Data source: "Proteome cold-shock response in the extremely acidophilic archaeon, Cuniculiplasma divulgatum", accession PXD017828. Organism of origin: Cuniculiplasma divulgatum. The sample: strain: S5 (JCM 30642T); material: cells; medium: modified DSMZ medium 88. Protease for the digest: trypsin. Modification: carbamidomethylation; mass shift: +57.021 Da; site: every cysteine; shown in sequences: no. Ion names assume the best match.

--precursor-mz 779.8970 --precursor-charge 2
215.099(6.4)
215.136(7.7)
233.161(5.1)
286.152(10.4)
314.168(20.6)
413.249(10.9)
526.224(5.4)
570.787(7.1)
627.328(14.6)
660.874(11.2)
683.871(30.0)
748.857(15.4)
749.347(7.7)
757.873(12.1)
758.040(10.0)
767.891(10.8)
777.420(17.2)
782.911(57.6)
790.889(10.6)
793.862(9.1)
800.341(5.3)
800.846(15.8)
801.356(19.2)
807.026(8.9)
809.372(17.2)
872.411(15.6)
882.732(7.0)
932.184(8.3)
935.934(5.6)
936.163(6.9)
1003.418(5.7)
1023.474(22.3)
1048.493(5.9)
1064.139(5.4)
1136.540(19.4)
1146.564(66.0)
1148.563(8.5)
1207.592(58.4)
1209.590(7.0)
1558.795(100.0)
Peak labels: 1146.56 (y10+), 215.10 (b2+), 314.17 (b3+), 1558.80 (prec+)
Sequences that fit:
1. DVVVPQSLQEAMSR | 60%
2. something unlisted | 40%